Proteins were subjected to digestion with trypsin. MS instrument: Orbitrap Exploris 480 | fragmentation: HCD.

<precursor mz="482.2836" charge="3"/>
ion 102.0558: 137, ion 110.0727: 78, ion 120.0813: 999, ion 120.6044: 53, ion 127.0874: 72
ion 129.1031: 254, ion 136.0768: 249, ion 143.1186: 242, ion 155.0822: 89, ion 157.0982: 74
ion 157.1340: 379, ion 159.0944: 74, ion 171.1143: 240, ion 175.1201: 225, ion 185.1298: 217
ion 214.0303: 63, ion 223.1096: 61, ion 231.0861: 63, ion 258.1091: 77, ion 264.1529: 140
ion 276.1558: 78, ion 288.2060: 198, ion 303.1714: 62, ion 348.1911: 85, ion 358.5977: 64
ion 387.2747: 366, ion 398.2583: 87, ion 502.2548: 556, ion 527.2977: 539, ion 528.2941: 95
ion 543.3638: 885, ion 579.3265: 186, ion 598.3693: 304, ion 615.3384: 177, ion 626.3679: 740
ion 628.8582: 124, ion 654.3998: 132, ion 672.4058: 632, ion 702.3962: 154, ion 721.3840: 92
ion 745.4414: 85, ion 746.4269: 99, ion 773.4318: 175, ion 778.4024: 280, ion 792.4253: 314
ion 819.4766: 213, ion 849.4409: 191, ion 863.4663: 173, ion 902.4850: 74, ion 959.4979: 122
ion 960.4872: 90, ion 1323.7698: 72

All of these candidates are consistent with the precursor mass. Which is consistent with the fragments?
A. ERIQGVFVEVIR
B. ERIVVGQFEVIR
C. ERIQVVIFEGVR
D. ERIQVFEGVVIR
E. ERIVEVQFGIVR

ERIQVFEGVVIR, listed as D.

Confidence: confident, 99%
Assignments: {"120.08": "immonium F", "543.36": "y5", "626.37": "b5", "672.41": "y6", "527.30": "b4", "387.27": "y3", "598.37": "a5", "129.10": "int. GV-28", "175.12": "y1", "819.48": "y7", "288.21": "y2", "579.33": "b10^2", "773.43": "b6", "264.15": "b4^2", "102.06": "a1", "654.40": "y6-18", "959.50": "b8", "745.44": "a6", "157.10": "int. GV", "902.49": "b7"}